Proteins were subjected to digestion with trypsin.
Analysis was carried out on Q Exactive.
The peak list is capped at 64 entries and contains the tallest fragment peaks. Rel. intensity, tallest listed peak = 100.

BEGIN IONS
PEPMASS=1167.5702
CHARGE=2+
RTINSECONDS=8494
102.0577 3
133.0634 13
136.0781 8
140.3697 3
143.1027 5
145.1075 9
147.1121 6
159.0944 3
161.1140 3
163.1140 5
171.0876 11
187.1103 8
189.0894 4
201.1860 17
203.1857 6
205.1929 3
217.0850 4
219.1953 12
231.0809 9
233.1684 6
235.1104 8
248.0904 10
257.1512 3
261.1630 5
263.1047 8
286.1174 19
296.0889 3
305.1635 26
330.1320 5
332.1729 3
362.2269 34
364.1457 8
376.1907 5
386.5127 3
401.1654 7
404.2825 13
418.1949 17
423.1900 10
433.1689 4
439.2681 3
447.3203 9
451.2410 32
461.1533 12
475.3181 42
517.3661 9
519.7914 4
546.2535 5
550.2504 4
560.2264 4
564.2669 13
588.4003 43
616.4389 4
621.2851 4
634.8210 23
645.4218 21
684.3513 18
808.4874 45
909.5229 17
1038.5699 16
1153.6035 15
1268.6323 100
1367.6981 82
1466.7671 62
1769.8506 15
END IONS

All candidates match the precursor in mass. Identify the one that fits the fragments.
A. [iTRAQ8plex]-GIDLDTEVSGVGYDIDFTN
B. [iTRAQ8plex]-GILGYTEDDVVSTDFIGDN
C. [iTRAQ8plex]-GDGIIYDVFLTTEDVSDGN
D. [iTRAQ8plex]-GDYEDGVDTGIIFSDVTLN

B: [iTRAQ8plex]-GILGYTEDDVVSTDFIGDN. Ion types: b and y; matched: 3 for A, 15 for B, 2 for C and 2 for D.

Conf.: 99%
Explained peaks:
133.0634 y1
248.0904 y2
418.1949 y4
362.2269 b1
475.3181 b2
588.4003 b3
645.4218 b4
808.4874 b5
909.5229 b6
1038.5699 b7
1153.6035 b8
1268.6323 b9
1367.6981 b10
1466.7671 b11
1769.8506 b14
401.1654 y4-NH3
447.3203 a2
263.1047 DF internal
330.1320 DDV internal
461.1533 TEDD internal
136.0781 imm(Y)